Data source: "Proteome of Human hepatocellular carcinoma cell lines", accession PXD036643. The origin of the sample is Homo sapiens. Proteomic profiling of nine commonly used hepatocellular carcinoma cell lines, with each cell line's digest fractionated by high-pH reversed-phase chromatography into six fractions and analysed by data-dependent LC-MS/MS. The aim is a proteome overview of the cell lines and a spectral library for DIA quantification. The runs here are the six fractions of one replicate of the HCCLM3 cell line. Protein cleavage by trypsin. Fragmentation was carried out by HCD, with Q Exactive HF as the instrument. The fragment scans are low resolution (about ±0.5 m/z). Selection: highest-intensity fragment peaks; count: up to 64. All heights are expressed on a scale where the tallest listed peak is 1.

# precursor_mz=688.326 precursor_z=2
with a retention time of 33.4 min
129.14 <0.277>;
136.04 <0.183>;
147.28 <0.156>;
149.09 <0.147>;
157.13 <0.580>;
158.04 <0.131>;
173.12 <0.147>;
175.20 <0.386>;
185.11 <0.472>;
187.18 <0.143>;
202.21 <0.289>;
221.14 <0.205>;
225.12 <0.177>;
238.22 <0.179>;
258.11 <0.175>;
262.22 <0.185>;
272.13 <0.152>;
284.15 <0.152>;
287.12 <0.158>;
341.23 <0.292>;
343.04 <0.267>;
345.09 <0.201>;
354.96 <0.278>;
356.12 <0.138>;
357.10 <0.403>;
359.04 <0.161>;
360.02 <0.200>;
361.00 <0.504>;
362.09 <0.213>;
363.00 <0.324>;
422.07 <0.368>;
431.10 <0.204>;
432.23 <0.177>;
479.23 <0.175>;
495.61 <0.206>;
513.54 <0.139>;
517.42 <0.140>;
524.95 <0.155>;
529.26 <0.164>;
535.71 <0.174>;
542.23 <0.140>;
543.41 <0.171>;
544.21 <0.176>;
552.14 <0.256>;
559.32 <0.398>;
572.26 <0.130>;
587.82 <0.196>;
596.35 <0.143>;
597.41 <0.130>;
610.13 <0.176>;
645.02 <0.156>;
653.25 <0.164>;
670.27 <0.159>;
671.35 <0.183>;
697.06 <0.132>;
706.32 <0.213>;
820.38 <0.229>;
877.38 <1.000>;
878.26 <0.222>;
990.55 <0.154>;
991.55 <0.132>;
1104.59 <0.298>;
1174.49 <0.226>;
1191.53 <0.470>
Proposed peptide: ALSNLGNFHC(+57.02)SR
Reliability: 0.99
Chemical formula: C57H90N20O18S
Residues whose order the peaks leave open: A1-L2
Annotation:
a(2) or y(1)-18	157.13
y(1)	175.20
b(2)	185.11
y(2)	262.22
b(3)	272.13
y(3)	422.07
y(4)-17	542.23
y(4)	559.32
y(10)^2	596.35
b(7)-17 or y(11)^2	653.25
b(7)	670.27
y(5)	706.32
y(6)	820.38
y(7)	877.38
y(7)+i	878.26
y(8)	990.55
y(9)	1104.59
y(10)-17	1174.49
y(10)	1191.53